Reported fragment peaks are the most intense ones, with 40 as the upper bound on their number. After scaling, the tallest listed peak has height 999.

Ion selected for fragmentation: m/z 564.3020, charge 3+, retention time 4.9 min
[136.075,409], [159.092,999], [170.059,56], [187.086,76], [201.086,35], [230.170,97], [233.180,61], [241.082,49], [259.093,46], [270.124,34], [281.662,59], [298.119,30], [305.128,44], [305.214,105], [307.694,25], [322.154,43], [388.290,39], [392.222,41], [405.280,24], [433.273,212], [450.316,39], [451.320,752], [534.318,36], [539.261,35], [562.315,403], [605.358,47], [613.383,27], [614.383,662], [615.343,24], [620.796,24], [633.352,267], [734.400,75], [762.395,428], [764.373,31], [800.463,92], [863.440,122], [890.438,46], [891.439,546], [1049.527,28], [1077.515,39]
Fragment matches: 451.320: y1 +K(tmtpro), 614.383: y2 +Y, 307.694: y2 2+, 800.463: y3 +W, 433.273: b1 +(tmtpro)-Q, 562.315: b2 +E, 633.352: b3 +A, 762.395: b4 +E, 891.439: b5 +E, 1077.515: b6 +W, 392.222: y3-NH3 2+, 615.343: b3-H2O, 405.280: a1, 534.318: a2, 605.358: a3, 734.400: a4, 863.440: a5, 1049.527: a6, 201.086: EA internal, 241.082: EE-H2O internal, 259.093: EE internal, 136.075: immonium Y, 159.092: immonium W, 305.214: cleaved tag
Likeliest peptide: (tmtpro)-QEAEEWYK(tmtpro) (prob. 99%)
Calculated monoisotopic mass: 1689.8859 Da
Precursor error: -1.0 ppm
Explained intensity: 88%
Cleavages seen: 7 of 7
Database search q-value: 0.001
Neutral mass: 1689.884 Da

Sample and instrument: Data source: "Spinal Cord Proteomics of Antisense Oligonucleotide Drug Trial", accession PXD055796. The sample originates from Homo sapiens. Recorded for this sample: run type: fraction series; material: spinal cord tissue; extract: high-pH reversed-phase peptide fraction; fraction: 55. The sample was digested using trypsin. The measurements used Orbitrap Astral as the mass spectrometer and HCD for fragmentation.